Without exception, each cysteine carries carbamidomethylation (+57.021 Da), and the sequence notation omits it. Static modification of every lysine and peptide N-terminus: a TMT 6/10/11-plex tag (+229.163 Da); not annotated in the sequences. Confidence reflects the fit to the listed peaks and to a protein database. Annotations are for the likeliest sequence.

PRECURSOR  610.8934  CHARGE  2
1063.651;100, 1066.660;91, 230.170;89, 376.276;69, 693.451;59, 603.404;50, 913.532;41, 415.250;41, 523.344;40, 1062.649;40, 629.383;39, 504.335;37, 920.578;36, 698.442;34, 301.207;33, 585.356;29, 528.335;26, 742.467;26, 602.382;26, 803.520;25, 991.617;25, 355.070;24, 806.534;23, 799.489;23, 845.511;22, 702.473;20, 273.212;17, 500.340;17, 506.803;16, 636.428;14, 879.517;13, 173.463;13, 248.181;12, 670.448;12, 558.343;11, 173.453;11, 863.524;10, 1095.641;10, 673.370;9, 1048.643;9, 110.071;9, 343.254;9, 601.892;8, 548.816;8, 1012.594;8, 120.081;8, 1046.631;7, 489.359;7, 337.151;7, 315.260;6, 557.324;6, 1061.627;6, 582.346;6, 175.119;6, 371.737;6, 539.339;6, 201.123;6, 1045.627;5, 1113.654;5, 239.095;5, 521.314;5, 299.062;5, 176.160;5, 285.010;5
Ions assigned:
| m/z | ion |
|---|---|
| 376.276 | y1 |
| 523.344 | y2 |
| 636.428 | y3 |
| 693.451 | y4 |
| 806.534 | y5 |
| 920.578 | y6 |
| 301.207 | b1 |
| 415.250 | b2 |
| 528.335 | b3 |
| 585.356 | b4 |
| 698.442 | b5 |
| 845.511 | b6 |
| 273.212 | a1 |
| 500.340 | a3 |
| 670.448 | a5 |
| 601.892 | p-H2O(2+) |
| 602.382 | p-NH3(2+) |
| 120.081 | F immonium |
| 230.170 | whole tag |
Top hit: ANLGIFK (prob. 99%)
Formula: C52[13C]8H99N11[15N]2O13
Error: +2.3 ppm
Explained intensity: 43%
Bonds covered: 6 of 6
Protein match: Dynein axonemal heavy chain 2 (DNAH2, Q9P225)
Residues: 1205-1211
Measured neutral mass: 1219.772 Da
Stretches of unproven order: none

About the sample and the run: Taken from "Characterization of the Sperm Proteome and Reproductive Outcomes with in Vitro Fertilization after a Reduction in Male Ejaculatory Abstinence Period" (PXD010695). The sample was prepared from Homo sapiens. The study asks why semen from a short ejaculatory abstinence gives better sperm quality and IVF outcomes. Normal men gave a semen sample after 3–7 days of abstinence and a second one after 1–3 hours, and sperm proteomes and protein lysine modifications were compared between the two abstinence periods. Conditions of this sample: material: sperm from semen; clinical group: normal. Proteins were proteolysed with trypsin. Instrument: Orbitrap Fusion; fragmentation: HCD.